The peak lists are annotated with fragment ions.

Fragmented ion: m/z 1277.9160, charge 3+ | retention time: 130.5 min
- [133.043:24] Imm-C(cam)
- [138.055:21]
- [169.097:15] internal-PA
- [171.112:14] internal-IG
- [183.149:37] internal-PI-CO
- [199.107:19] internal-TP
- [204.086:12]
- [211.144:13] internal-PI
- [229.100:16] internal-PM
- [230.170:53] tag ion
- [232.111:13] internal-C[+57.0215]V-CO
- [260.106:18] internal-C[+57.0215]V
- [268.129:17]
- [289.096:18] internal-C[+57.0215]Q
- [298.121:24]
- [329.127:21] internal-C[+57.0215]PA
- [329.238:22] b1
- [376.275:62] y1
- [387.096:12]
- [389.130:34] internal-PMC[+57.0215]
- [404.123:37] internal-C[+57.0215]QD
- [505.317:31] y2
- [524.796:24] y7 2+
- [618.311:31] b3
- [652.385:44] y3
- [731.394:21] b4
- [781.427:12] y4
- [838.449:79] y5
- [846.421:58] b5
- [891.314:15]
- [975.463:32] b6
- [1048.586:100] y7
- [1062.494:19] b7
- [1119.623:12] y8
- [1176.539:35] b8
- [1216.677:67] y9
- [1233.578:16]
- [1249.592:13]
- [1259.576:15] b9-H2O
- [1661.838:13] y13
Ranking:
* [+229.1629]-VC[+57.0215]ELDESNTPMC[+57.0215]VC[+57.0215]QDPTSC[+57.0215]PAPIGEFEK[+229.1629] via the M+3 peak, probability 98%
Chemical formula: C154[13C]8H256N38[15N]2O56S5; Monoisotopic mass: 3827.7227 Da; Share of listed intensity explained: 89%; Bonds covered: 16 of 28; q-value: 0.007; Protein's organism: Mus musculus; Residues the ladder does not order: C2-E3, T9-D16, P17-C20, P23-I24

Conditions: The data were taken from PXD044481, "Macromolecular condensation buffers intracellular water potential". Organism(s): Mus musculus. Experimental condition: material: primary lung fibroblasts; tmt channels: control, hypoosmotic, hyperosmotic, low temperature, high temperature (duplicates) mixed in one run. Proteins were digested with trypsin. Recorded with HCD fragmentation (instrument: Q Exactive).